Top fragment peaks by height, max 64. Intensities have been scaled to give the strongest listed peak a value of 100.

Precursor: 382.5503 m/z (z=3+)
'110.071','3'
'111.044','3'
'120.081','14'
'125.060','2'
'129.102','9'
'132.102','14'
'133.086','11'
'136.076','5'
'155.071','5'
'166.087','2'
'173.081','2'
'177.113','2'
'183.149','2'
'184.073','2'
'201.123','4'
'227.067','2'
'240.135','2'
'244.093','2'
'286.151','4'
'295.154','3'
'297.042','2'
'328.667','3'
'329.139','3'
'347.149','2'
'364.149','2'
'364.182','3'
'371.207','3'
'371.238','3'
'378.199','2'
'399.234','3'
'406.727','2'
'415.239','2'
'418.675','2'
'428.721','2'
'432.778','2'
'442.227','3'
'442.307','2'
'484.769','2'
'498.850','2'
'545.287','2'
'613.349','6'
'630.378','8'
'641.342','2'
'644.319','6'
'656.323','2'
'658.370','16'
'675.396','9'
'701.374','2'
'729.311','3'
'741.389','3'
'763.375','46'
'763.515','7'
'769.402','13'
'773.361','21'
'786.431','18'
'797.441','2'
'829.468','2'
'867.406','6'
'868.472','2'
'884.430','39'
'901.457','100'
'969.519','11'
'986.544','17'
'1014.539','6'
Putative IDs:
1) KERMLQDLL (99%)
PTMs: none
Formula: C49H88N14O15S
Calculated monoisotopic mass: 1144.6274 Da
Explained intensity: 51%
Bond coverage: 5 of 8
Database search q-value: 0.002
Protein: Myomegalin (PDE4DIP, Q5VU43)
Protein positions: 623-631
Species: Homo sapiens
Order not shown by the fragments: K1-M4
Ion assignments: 132.10: y1 | 240.14: b2-H2O | 244.09: int QD | 286.15: int ER | 442.23: b7-H2O 2+ | 545.29: b4 | 630.38: a5 | 641.34: b5-NH3 | 658.37: b5 | 769.40: b6-NH3 | 786.43: b6 | 884.43: b7-NH3 | 901.46: b7 | 986.54: a8 | 1014.54: b8

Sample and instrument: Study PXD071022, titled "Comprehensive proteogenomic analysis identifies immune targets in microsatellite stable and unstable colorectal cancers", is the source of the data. Organism(s): Homo sapiens. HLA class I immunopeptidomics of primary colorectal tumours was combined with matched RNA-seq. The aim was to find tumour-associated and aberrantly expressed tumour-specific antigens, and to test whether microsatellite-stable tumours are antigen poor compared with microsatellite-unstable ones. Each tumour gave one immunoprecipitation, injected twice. The sample: material: primary tumor tissue (large intestine); clinical group: colorectal adenocarcinoma; extract: HLA class I peptides (W6/32 immunoprecipitation). Was there a digestion step? No, the peptides were measured without protease treatment. Recorded on Orbitrap Ascend.